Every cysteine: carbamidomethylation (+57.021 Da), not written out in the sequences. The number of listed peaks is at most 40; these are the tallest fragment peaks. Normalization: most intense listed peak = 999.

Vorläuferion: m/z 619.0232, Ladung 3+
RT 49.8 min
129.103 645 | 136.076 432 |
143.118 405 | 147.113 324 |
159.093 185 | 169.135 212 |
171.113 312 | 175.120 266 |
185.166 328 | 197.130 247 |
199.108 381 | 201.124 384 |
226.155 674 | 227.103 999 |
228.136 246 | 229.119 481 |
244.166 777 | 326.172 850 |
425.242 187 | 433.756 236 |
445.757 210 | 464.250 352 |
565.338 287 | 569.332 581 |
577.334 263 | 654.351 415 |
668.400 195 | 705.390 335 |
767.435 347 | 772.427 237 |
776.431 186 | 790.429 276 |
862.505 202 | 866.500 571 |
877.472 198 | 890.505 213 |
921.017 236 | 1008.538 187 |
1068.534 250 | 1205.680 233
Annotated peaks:
y1	147.113
y2	244.166
y5	569.332
y6	668.400
y8	866.500
y8++	433.756
y11	1205.680
b2	197.130
b3	326.172
b4	425.242
y1-H2O	129.103
y2-H2O	226.155
a2	169.135
PKPEL internal	565.338
Interpretation: VPEVPKPELPTVPEVPK
Certainty: 99%
Lower-ranked matches: none in contention
Mods: none | Calculated monoisotopic mass: 1854.0503 Da | Share of listed intensity explained: 42% | Backbone bonds with an ion: 9 of 16 | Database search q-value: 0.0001 | From protein: Protein PELPK1 (PELPK1, Q9LXB8) | Location: 291-307 | Observed mass: 1854.048 Da

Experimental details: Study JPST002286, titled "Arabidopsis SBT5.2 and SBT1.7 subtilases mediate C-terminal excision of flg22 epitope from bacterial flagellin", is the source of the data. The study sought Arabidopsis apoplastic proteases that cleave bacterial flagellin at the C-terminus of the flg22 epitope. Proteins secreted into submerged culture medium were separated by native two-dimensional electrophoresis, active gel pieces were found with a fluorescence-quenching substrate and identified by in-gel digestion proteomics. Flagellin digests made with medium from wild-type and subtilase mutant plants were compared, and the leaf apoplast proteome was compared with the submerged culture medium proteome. Sample details: organism: Arabidopsis thaliana; strain: Columbia; material: submerged culture medium; genotype: wild type; medium: B5 liquid medium with 1% sucrose; extract: Lys-C/trypsin digest. The enzyme used for digestion was trypsin. How were the spectra acquired? On Q Exactive, using HCD.